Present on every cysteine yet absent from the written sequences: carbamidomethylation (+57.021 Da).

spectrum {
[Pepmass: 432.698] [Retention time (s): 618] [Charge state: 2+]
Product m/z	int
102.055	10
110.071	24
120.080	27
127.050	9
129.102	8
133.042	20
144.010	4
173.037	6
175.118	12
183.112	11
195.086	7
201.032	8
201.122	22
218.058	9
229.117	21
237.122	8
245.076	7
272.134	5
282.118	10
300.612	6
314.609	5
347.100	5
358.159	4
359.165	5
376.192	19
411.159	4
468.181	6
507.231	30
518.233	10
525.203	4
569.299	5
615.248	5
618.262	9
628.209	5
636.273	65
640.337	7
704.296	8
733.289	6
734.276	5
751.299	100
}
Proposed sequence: IDEMSNR
Confidence in the match: probable, 95%
Competing matches: n/a
Modified residues: none
Calculated mass: 863.3807 Da
Explained intensity: 59%
Residues the ladder does not order: S5-N6
What each peak is: imm. E (102.055), y1 (175.118), a2 (201.122), b2 (229.117), int(DE) (245.076), y2-NH3 (272.134), b3 (358.159), y3-NH3 (359.165), y3 (376.192), y4 (507.231), y5-H2O (618.262), y5 (636.273), y6-H2O (733.289), y6-NH3 (734.276), y6 (751.299)

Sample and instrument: Species sampled: Actinia fragacea. Experimental condition: extract: SDT buffer protein extract, trypsin digest. Proteolysis was carried out with trypsin. Mass spectrometer: Q Exactive HF.